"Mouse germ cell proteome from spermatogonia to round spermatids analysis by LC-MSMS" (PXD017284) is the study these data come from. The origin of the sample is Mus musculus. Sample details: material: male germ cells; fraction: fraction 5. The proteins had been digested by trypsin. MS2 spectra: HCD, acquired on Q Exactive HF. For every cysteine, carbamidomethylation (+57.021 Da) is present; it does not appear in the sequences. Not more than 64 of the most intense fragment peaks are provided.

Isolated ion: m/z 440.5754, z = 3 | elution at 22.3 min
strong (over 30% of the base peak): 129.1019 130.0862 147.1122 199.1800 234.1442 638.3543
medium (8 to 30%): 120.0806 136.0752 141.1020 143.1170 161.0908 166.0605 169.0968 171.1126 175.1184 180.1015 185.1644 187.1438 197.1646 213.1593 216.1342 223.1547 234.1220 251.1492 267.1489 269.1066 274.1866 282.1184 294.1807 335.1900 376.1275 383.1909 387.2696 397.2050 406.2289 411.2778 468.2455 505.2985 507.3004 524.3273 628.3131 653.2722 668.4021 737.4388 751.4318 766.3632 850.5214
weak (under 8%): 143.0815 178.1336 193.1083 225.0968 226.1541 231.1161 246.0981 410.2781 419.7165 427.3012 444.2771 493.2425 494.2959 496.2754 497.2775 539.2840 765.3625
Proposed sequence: TSGSHIVNHLVR
How sure: fairly high
Modifications: none; Elemental formula: C56H94N20O17; Cleavages seen: 7 of 11; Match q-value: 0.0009; Source protein: Regulator of nonsense transcripts 1 (Upf1, Q9EPU0); Protein positions: 146-157; Protein's organism: Mus musculus; Measured neutral mass: 1318.704 Da; Specificity: one end was not made by the enzyme; Residues whose order the peaks leave open: T1-S4, V7-N8
Labelled peaks: 161.0908: a2+, 175.1184: y1+, 274.1866: y2+, 387.2696: y3+, 494.2959: y8++, 507.3004: y4-NH3+, 524.3273: y4+, 737.4388: y6+, 850.5214: y7+